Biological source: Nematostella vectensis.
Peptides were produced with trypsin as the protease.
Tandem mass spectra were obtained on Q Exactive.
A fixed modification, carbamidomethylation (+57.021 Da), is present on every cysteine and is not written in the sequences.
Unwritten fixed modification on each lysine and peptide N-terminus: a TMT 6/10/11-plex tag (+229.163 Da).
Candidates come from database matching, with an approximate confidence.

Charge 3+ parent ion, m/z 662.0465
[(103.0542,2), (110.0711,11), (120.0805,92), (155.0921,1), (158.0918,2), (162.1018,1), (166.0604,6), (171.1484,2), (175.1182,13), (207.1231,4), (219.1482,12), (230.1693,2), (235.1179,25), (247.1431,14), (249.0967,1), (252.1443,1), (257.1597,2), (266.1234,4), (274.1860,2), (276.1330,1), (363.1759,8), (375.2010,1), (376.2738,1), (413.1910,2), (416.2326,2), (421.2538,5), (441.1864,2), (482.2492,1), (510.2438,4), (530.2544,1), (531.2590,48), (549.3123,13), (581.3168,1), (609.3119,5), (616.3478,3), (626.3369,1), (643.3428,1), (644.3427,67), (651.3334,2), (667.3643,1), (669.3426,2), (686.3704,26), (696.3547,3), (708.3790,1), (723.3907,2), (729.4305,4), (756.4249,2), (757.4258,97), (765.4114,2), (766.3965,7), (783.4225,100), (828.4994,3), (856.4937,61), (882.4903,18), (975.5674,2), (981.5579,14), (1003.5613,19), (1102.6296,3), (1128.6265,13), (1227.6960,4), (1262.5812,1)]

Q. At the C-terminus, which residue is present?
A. Arginine, symbol R.

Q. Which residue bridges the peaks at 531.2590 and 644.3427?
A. With a residue mass of 113.0841, leucine or isoleucine (L/I) matches the gap of 113.0837.

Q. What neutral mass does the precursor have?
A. That works out to 1983.118 Da: (m/z − 1.00728) × 3.

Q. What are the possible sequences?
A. DADILVFVVPHQFVR - 99%

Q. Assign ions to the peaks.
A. 110.0711 is H immonium; 120.0805 is F immonium; 158.0918 is y1-NH3; 175.1182 is y1; 207.1231 is internal PH-CO; 219.1482 is internal VF-CO; 230.1693 is cleaved tag; 235.1179 is internal PH; 247.1431 is internal VF; 257.1597 is y2-NH3; 266.1234 is internal HQ; 274.1860 is y2; 276.1330 is internal QF; 363.1759 is internal PHQ; 375.2010 is internal QFV; 413.1910 is internal HQF; 416.2326 is b2; 421.2538 is y3; 510.2438 is internal PHQF; 531.2590 is b3; 549.3123 is y4; 609.3119 is internal PHQFV; 616.3478 is a4; 626.3369 is b4-H2O; 644.3427 is b4; 669.3426 is y5-NH3; 686.3704 is y5; 729.4305 is a5; 757.4258 is b5; 766.3965 is y6-NH3; 783.4225 is y6; 828.4994 is a6; 856.4937 is b6; 882.4903 is y7; 975.5674 is a7; 981.5579 is y8; 1003.5613 is b7; 1102.6296 is b8; 1128.6265 is y9; 1227.6960 is y10

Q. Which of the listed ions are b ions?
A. b2, b3, b4, b5, b6, b7 and b8.

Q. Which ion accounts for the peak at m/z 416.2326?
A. The signal at m/z 416.2326 corresponds to b2, namely the first 2 residues (DA), charge 1+.